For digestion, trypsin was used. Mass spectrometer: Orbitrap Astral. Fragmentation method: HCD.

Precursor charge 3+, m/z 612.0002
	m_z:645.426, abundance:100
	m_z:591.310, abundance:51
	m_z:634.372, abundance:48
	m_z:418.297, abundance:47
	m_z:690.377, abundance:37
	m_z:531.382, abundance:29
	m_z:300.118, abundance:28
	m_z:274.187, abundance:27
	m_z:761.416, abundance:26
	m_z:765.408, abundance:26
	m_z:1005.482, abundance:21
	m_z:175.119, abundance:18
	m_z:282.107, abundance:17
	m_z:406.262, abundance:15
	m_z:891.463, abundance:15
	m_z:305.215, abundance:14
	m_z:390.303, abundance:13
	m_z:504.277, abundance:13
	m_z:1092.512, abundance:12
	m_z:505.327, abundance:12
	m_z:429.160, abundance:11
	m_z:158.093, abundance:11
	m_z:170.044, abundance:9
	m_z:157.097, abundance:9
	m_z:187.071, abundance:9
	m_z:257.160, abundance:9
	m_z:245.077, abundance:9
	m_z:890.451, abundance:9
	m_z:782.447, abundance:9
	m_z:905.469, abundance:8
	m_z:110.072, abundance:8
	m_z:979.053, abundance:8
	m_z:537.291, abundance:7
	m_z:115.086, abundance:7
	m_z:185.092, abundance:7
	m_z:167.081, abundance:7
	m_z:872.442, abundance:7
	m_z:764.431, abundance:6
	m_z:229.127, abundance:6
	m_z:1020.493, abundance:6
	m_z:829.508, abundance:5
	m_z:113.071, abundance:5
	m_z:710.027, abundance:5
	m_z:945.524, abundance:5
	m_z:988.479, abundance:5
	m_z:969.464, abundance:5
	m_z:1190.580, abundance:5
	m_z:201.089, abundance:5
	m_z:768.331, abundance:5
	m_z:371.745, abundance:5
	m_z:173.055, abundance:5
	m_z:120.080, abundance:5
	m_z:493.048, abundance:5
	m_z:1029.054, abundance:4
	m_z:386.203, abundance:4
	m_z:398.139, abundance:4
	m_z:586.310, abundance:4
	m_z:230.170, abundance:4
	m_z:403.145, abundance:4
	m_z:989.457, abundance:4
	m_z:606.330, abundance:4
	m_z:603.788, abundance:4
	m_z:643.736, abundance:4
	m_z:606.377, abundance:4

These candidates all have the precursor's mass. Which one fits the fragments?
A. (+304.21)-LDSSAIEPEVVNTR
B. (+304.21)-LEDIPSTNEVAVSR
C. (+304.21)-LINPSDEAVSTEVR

Answer: C
The b and y ion matches total 2 for A, 2 for B and 13 for C.

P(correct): 0.99
Peak assignments:
ion	m/z
y(1)	175.12
y(2)	274.19
y(4)	504.28
y(5)	591.31
y(6)	690.38
y(7)	761.42
y(8)	890.45
y(9)	1005.48
y(10)	1092.51
b(1)	418.30
b(2)	531.38
b(3)	645.43
b(5)	829.51
y(1)-NH3	158.09
y(2)-NH3	257.16
y(3)-NH3	386.20
y(8)-H2O	872.44
a(1)	390.30
p-NH3³⁺	606.33
internal-PS-CO	157.10
internal-PS-H2O	167.08
internal-PS	185.09
internal-DE	245.08
internal-PSD-H2O	282.11
internal-PSD	300.12
internal-SDEA	403.15
internal-PSDE	429.16
intact tag	305.22